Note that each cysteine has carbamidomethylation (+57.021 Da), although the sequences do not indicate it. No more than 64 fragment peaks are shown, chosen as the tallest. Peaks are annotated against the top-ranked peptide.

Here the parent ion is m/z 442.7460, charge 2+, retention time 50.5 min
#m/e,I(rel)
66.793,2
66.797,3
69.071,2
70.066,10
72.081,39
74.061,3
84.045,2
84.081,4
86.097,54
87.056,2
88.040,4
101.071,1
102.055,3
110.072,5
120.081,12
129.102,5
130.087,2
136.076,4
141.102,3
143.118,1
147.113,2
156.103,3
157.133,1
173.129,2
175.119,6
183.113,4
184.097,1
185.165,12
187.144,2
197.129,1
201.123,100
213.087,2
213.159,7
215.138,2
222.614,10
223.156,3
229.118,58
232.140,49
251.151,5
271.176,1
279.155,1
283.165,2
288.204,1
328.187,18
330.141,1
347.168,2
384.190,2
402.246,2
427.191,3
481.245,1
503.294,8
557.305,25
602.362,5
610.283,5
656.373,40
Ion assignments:
m/z 70.066: immonium P
m/z 72.081: immonium V
m/z 86.097: immonium L/I
m/z 88.040: a1
m/z 175.119: y1
m/z 185.165: internal IV-CO
m/z 201.123: a2
m/z 213.087: internal PD
m/z 213.159: internal IV
m/z 222.614: y4++
m/z 229.118: b2
m/z 232.140: y2
m/z 279.155: y5++
m/z 328.187: b3
m/z 330.141: y3-NH3
m/z 347.168: y3
m/z 427.191: y4-NH3
m/z 557.305: y5
m/z 656.373: y6
Best hit: DIVLPDGR
How sure: confident, 99%
Close rivals: -
Modified residues: none
Calculated mass: 883.4763 Da
Precursor error: +1.3 ppm
Backbone bonds with an ion: 6 of 7
Source protein: Ankyrin repeat protein 1 (GL50803_0016532, A0A644FAC6)
Species: Giardia intestinalis
Neutral mass: 883.477 Da
Order taken from the database: D1-I2

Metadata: Sampled organism(s): Giardia lamblia ATCC 50803. Sample details: material: trophozoite cells; medium: TYI-S-33; strain: WB-C6; genotype: parental, metronidazole sensitive. The proteins had been digested by trypsin. Fragmentation by HCD; spectra measured on Q Exactive Plus.